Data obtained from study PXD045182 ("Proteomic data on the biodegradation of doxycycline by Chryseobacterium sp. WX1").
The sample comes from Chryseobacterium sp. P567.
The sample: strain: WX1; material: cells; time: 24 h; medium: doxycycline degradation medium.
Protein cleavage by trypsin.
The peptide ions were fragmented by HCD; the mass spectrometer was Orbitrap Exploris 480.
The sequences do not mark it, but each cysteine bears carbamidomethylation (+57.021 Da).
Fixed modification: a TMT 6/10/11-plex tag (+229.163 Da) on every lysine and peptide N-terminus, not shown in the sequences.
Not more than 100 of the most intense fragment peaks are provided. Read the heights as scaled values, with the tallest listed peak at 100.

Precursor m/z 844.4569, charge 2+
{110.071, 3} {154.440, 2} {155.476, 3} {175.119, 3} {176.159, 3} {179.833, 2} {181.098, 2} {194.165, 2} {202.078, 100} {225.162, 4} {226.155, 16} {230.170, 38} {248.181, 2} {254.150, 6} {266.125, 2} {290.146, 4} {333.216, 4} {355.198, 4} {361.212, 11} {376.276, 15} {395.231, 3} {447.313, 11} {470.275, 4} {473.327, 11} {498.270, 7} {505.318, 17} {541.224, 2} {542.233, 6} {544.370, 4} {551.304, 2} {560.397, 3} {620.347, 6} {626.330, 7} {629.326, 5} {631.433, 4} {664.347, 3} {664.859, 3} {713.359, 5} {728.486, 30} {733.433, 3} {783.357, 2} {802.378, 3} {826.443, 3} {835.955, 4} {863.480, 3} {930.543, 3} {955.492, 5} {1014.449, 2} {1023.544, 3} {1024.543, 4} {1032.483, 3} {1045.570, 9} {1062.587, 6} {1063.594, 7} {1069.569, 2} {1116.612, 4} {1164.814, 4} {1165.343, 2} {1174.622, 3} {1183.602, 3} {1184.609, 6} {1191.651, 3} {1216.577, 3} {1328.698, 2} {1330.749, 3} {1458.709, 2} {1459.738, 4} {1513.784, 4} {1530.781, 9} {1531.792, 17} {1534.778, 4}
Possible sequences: {"MHQSIEIDEK": "secure, 99%"}
PTMs: only the fixed ones
Theoretical neutral mass: 1686.9017 Da
Mass error: -1.4 ppm
Intensity explained: 32%
Cleavages seen: 9 of 9
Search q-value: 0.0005
Protein: Transcriptional regulator (EU348_22135, A0A411DTI5)
Protein positions: 1-10
Measured neutral mass: 1686.899 Da
Matched peaks:
110.071 → H immonium
230.170 → whole tag
333.216 → a1
361.212 → b1
376.276 → y1
470.275 → a2
498.270 → b2
505.318 → y2
620.347 → y3
626.330 → b3
664.347 → y9^2
713.359 → b4
733.433 → y4
826.443 → b5
835.955 → precursor-17^2
955.492 → b6
1045.570 → y7-17
1062.587 → y7
1063.594 → y7+i
1183.602 → b8